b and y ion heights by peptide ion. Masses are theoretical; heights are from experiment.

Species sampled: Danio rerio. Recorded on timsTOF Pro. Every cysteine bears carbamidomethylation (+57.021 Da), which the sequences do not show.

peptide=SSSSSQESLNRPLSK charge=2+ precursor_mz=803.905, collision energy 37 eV
262.10	100	b3
444.28	46	y4
714.43	24	y6
780.30	43	b8
827.51	39	y7
914.54	54	y8

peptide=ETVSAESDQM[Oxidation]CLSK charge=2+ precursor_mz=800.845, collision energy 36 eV
231.10	76	b2
234.14	75	y2
330.17	17	b3
347.23	75	y3
417.20	56	b4
488.24	94	b5
507.26	76	y4
617.28	79	b6
654.29	28	y5
704.31	35	b7
782.35	51	y6
897.38	34	y7
947.40	15	b9
984.41	100	y8
1113.46	73	y9
1184.49	49	y10
1271.52	62	y11
1370.59	15	y12

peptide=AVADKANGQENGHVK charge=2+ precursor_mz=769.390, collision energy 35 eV
246.18	22	y2
357.18	60	b4
383.24	86	y3
440.26	36	y4
485.27	52	b5
554.30	26	y5
556.31	90	b6
670.35	95	b7
683.35	44	y6
727.37	30	b8
811.41	14	y7
855.43	14	b9
868.43	18	y8
982.47	63	y9
984.47	12	b10
1053.51	45	y10
1155.54	15	b12
1181.60	14	y11
1292.60	100	b13
1296.63	41	y12

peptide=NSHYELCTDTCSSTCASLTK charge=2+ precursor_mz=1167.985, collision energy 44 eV
339.14	63	b3
448.28	93	y4
502.20	84	b4
519.31	18	y5
631.25	100	b5
679.34	19	y6
744.33	100	b6
780.39	61	y7
867.42	40	y8
904.36	40	b7
954.46	44	y9
1005.41	47	b8
1114.49	19	y10
1215.53	39	y11
1330.56	18	y12
1381.51	19	b11

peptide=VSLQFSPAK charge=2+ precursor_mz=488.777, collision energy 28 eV
218.15	47	y2
300.19	19	b3
315.20	91	y3
402.23	47	y4
428.25	22	b4
549.30	41	y5
575.32	20	b5
662.35	21	b6
677.36	100	y6
790.45	92	y7
877.48	30	y8

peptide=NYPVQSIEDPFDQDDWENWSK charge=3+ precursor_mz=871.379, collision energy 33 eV
234.14	59	y2
278.11	67	b2
332.16	17	y5^2
375.17	29	b3
420.22	46	y3
425.20	50	y6^2
474.23	79	b4
482.71	60	y7^2
534.27	29	y4
540.23	99	y8^2
602.29	56	b5
604.25	29	y9^2
661.77	12	y10^2
663.31	49	y5
689.33	35	b6
783.83	48	y12^2
802.41	41	b7
841.34	79	y13^2
849.39	23	y6
905.86	45	y14^2
931.45	51	b8
962.41	49	y15^2
964.42	87	y7
1005.92	27	y16^2
1046.48	100	b9
1069.95	13	y17^2
1079.44	43	y8
1168.01	49	y19^2
1207.50	24	y9
1290.60	11	b11
1322.53	34	y10

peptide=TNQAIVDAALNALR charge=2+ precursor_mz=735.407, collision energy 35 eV
216.10	87	b2
288.20	66	y2
344.16	42	b3
359.24	12	y3
415.19	67	b4
473.28	43	y4
528.28	13	b5
586.37	51	y5
627.35	76	b6
657.40	12	y6
728.44	50	y7
742.37	36	b7
813.41	32	b8
843.47	53	y8
884.45	100	b9
942.54	59	y9
1055.62	49	y10
1126.66	41	y11
1254.72	54	y12

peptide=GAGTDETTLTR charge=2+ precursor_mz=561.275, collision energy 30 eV
276.17	47	y2
389.25	100	y3
402.16	31	b5
490.30	45	y4
531.20	21	b6
591.35	62	y5
632.25	9	b7
720.39	64	y6
835.42	98	y7
936.46	47	y8
993.48	19	y9

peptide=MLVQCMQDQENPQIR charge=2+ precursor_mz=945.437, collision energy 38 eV
245.13	20	b2
288.20	11	y2
344.20	28	b3
416.26	9	y3
472.26	27	b4
513.31	100	y4
627.36	37	y5
632.29	51	b5
756.40	25	y6
763.33	8	b6
884.46	15	y7
891.39	8	b7
999.49	5	y8
1006.42	15	b8
1127.54	12	y9
1134.47	4	b9
1258.58	12	y10
1377.56	9	b11
1418.62	10	y11
1645.74	4	y13

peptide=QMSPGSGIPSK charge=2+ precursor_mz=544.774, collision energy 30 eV
234.14	18	y2
260.11	6	b2
331.20	100	y3
347.14	16	b3
444.28	7	y4
501.30	15	y5
588.34	10	y6
645.27	5	b7
645.36	12	y7
742.41	39	y8
758.35	7	b8
829.44	59	y9
942.43	2	b10
960.48	10	y10

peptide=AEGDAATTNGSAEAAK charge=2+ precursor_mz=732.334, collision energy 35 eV
258.11	98	b3
289.19	23	y3
373.14	58	b4
418.23	32	y4
444.17	83	b5
489.27	80	y5
515.21	59	b6
576.30	44	y6
616.26	49	b7
633.32	35	y7
717.30	34	b8
747.36	100	y8
831.35	54	b9
848.41	35	y9
949.46	49	y10
975.40	22	b11
1020.50	96	y11
1091.53	43	y12
1175.48	23	b13
1206.56	23	y13
1263.58	12	y14